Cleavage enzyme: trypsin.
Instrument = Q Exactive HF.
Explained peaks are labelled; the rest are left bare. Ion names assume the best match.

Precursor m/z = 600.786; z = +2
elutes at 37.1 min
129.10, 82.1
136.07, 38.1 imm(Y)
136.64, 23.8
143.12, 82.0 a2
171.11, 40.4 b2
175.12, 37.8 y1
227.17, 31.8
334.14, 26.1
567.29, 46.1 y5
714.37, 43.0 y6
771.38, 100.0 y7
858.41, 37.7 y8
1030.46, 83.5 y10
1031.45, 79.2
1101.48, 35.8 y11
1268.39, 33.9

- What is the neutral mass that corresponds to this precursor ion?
  Mass (neutral) 1199.557 Da, computed as (m/z − 1.00728) × 2.

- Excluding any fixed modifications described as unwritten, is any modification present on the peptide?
  No, there is none to report.

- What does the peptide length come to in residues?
  12 residues long.

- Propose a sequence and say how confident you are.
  {"VAGDSGFAAYSR": "99%"}

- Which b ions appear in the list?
  b2.